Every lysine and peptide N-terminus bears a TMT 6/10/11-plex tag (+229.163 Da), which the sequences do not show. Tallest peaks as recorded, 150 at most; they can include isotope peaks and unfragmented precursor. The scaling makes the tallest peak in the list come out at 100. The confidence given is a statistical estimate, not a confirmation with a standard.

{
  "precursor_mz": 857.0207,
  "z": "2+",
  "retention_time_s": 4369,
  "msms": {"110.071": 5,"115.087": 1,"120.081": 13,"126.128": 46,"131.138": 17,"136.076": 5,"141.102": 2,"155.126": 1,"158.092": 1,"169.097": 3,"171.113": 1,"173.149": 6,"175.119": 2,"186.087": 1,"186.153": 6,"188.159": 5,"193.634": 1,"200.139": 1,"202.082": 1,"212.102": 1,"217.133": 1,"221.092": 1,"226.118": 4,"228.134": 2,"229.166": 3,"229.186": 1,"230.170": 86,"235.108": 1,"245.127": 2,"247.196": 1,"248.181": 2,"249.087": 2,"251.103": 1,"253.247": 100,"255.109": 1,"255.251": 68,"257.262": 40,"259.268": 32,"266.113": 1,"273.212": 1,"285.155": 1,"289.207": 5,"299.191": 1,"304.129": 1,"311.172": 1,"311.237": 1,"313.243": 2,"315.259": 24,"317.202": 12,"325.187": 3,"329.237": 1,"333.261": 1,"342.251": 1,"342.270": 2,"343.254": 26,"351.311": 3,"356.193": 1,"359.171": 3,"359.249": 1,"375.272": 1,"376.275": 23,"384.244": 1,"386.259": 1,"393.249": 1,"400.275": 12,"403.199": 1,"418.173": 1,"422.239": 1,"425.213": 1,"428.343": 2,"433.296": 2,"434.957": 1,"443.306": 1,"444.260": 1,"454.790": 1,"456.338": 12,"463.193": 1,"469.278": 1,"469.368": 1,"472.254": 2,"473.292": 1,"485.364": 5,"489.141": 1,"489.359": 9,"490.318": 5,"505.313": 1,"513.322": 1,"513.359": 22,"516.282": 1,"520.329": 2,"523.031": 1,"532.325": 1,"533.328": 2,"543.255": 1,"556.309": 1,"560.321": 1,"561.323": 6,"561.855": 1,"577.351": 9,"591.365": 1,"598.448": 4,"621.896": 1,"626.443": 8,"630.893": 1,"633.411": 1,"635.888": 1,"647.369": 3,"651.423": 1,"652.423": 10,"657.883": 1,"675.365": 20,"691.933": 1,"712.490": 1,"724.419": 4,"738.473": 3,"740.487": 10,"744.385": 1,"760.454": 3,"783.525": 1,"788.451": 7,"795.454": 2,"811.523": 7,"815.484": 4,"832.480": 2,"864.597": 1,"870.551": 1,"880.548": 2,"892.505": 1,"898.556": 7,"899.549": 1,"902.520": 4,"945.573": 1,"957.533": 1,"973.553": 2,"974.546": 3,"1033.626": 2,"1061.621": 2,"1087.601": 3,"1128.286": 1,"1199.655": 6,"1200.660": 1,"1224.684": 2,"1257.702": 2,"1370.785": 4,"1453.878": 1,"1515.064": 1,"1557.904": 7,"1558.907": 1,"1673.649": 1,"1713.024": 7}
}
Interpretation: ILGLNASYYLK (prob. 99%)
Molecular formula: C76[13C]8H135N15[15N]2O20 | Theoretical neutral mass: 1712.0278 Da | Precursor mass error: -0.6 ppm | Bonds covered: 10 of 10 | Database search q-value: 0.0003 | Order taken from the database: none
Fragment ions: 126.128 [tag reporter], 131.138 [tag reporter], 136.076 [Y immonium], 230.170 [whole tag], 285.155 [int(GLN)], 315.259 [a1], 343.254 [b1], 356.193 [int(GLNA)], 359.249 [y1-NH3], 376.275 [y1], 428.343 [a2], 456.338 [b2], 485.364 [a3], 489.359 [y2], 513.359 [b3], 598.448 [a4], 626.443 [b4], 652.423 [y3], 712.490 [a5], 740.487 [b5], 783.525 [a6], 811.523 [b6], 815.484 [y4], 880.548 [b7-H2O], 898.556 [b7], 902.520 [y5], 973.553 [y6], 1033.626 [a8], 1061.621 [b8], 1087.601 [y7], 1224.684 [b9], 1257.702 [y9], 1370.785 [y10], 1713.024 [precursor]

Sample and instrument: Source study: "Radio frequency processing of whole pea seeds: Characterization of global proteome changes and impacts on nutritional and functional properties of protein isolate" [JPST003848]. Sample: Lathyrus oleraceus subsp. oleraceus. For digestion, trypsin was used. Mass spectrometer: Q Exactive.